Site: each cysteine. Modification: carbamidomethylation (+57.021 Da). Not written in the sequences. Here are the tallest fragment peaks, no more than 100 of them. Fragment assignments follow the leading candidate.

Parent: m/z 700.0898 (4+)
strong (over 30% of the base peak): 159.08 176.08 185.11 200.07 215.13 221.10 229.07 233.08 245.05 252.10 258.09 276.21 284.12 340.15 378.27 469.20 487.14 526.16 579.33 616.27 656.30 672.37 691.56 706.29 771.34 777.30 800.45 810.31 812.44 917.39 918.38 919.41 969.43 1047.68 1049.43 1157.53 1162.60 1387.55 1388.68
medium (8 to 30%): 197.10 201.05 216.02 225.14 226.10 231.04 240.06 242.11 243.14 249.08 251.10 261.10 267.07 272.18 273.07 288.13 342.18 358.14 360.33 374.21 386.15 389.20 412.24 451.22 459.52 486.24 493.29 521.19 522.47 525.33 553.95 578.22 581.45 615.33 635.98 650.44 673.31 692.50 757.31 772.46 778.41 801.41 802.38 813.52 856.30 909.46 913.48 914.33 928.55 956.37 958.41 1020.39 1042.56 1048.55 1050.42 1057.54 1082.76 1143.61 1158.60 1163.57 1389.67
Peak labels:
  185.11 y1+
  221.10 a2+
  231.04 b2-H2O+
  249.08 b2+
  288.13 b3-H2O+
  378.27 y3+
  386.15 y6++
  389.20 b4-H2O+
  493.29 y4+
  521.19 b5+
  525.33 y8++
  616.27 b6-H2O+
  656.30 y5+
  706.29 b13++
  771.34 y6+
  772.46 y6+ iso1
  802.38 b8+
  917.39 b9+
  918.38 y7+
  919.41 y7+ iso1
  1049.43 y8+
  1050.42 y8+ iso1
  1082.76 y18++
  1162.60 y9+
  1163.57 y9+ iso1
  1387.55 y11+
  1388.68 y11+ iso1
Possible identities:
* FTGTNIAPDEHVQPQLMFDYDGK(+8.01)R(+10.01) (very high, 99%)
Mods: a heavy SILAC label on K23 and a heavy SILAC label on R24
Monoisotopic mass: 2796.3296 Da
Explained intensity: 31%
Bond coverage: 14 of 23
Source protein: Pre-mRNA-splicing factor SLU7 (SLU7, O95391)
Organism: Homo sapiens
Precursor neutral mass: 2796.330 Da
Order not fixed by the main ion series: F1-T2, G3-N5, A7-P8, E10-Q13, P14-Q15, G22-K23

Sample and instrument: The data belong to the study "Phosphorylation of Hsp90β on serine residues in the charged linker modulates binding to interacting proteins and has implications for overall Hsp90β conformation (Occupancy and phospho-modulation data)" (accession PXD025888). The sample was taken from Homo sapiens. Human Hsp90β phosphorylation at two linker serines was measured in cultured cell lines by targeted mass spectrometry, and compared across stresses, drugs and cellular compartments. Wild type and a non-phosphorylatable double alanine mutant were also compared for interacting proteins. Acquired on Orbitrap Fusion. Low-resolution MS/MS; allow 0.5 m/z on fragment masses.